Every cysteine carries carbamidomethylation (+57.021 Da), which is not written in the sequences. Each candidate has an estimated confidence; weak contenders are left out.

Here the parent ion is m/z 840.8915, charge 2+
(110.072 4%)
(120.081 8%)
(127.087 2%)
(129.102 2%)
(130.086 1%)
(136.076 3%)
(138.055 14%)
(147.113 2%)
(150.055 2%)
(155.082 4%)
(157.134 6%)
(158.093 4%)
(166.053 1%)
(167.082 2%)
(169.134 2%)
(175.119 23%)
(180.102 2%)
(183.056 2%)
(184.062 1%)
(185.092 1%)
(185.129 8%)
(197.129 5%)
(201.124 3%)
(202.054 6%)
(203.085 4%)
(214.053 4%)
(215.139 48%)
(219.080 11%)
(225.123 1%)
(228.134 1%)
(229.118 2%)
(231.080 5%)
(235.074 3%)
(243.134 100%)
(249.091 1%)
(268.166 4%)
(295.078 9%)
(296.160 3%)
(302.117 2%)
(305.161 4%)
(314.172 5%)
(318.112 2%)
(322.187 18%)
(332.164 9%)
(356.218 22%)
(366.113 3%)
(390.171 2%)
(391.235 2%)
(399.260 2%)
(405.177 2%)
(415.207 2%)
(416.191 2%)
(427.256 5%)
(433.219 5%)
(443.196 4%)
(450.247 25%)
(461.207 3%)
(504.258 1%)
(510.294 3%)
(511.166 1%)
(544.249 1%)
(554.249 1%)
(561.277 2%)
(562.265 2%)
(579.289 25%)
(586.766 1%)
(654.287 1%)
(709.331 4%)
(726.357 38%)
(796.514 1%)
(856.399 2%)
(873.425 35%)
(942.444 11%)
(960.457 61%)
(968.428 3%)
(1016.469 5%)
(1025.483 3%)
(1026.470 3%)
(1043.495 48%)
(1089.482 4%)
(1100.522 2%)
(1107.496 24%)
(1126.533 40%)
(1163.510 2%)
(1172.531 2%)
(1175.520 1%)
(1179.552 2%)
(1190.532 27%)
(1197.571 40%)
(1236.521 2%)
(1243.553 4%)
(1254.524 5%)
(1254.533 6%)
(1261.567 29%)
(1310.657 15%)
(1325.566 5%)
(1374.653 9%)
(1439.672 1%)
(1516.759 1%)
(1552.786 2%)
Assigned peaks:
120.081	Imm-F
157.134	internal-LA-CO
158.093	y1-NH3
175.119	y1
185.129	internal-LA
215.139	a2
219.080	internal-AM(ox)
225.123	b2-H2O
235.074	internal-M(ox)S
243.134	b2
295.078	internal-M(ox)M(ox)
296.160	internal-ELA-H2O
305.161	y2-NH3
314.172	internal-ELA
322.187	y2
332.164	internal-LAM(ox)
356.218	b3
366.113	internal-AM(ox)M(ox)
399.260	a4
405.177	internal-FEQ
427.256	b4
433.219	y3-NH3
450.247	y3
461.207	internal-ELAM(ox)
510.294	b5-CH4SO
554.249	y8^2
561.277	y4-H2O
562.265	y4-NH3
579.289	y4
654.287	y10-H2O^2
709.331	y5-NH3
726.357	y5
856.399	y6-NH3
873.425	y6
942.444	y7-H2O
960.457	y7
1043.495	y8-CH4SO
1089.482	y8-H2O
1107.496	y8
1190.532	y9-CH4SO
1236.521	y9-H2O
1254.524	y9
1261.567	y10-CH4SO
1325.566	y10
1374.653	y11-CH4SO
Best hit: LELAM(ox)M(ox)SFFEQFR
Estimated confidence: 99%
Mods: oxidation on M5 and oxidation on M6 | Calculated monoisotopic mass: 1679.7688 Da | Bond coverage: 11 of 12 | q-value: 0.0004 | Precursor neutral mass: 1679.768 Da

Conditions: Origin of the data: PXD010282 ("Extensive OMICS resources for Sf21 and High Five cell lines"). Species in the dataset: Spodoptera frugiperda and Trichoplusia ni. Proteolytic enzyme: trypsin. Processing: isotope clusters collapsed and converted to charge 1; other peaks left as measured.